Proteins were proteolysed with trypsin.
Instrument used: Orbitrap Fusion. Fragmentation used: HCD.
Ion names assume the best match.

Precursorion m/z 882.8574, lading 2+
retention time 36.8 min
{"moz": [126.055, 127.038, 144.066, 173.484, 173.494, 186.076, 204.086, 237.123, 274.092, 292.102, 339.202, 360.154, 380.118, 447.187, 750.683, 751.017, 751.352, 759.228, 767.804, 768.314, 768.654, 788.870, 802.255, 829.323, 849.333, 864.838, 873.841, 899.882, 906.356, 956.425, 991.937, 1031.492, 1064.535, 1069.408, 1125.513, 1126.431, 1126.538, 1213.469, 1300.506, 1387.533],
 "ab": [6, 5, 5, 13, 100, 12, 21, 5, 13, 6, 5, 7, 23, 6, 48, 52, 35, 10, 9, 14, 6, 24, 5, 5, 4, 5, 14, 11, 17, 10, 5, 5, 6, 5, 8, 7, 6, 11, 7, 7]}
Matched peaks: 237.12 y2 +FA, 849.33 y8, 906.36 y9 +G, 1069.41 y10 +Y, 1126.43 y11 +G, 1213.47 y12 +S, 1300.51 y13 +S, 1387.53 y14 +S, 767.80 y15^2 +F, 360.15 b3-H2O, 447.19 b4-H2O, 829.32 b16-H2O^2, 873.84 precursor-H2O^2
Ranked matches:
* ETFSSSGYGGSDHTDFA, firm
PTMs: none; Elemental formula: C75H101N19O31; Calculated monoisotopic mass: 1763.6911 Da; Matched intensity: 18%; Backbone bonds with an ion: 9 of 16; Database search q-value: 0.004; Precursor neutral mass: 1763.700 Da; Specificity: one end was not made by the enzyme; Order not shown by the fragments: E1-T2, G10-D15, F16-A17